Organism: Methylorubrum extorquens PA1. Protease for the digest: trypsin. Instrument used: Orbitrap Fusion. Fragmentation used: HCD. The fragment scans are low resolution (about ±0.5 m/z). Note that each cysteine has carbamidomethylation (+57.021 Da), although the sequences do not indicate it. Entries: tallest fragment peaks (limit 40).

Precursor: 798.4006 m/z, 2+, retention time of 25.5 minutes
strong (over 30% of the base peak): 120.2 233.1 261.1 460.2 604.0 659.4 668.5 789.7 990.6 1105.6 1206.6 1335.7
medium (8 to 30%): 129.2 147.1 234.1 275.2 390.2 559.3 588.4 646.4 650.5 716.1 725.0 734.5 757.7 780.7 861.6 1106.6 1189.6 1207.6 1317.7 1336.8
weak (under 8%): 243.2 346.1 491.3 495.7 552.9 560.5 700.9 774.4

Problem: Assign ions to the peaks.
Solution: 147.1 -> y1, 275.2 -> y2, 460.2 -> y4, 559.3 -> y5, 646.4 -> y6, 774.4 -> y7, 861.6 -> y8, 990.6 -> y9, 495.7 -> y9²⁺, 1105.6 -> y10, 1206.6 -> y11, 604.0 -> y11²⁺, 1335.7 -> y12, 668.5 -> y12²⁺, 725.0 -> y13²⁺, 261.1 -> b2, 390.2 -> b3, 491.3 -> b4, 1189.6 -> y11-NH3, 659.4 -> y12-H2O²⁺, 716.1 -> y13-H2O²⁺, 243.2 -> b2-H2O, 588.4 -> b5-H2O, 233.1 -> a2, 129.2 -> y1-H2O or y2-H2O²⁺, 789.7 -> prec-H2O²⁺, 1106.6 -> y10 isotope, 1207.6 -> y11 isotope, 1336.8 -> y12 isotope

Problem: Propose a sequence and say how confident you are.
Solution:
  FLETDESQSVGQKK - 0.99

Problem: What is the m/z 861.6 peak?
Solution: The ion at m/z 861.6 is y8, corresponding to the last 8 residues (SQSVGQKK), charge 1+.

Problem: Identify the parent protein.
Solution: DUF3140 domain-containing protein (KEC54_03630, A0AAX3WL07), residues 28 to 41 (other genes whose proteins hold it: 1).

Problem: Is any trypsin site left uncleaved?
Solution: Yes, 1; the enzyme did not cut after K13.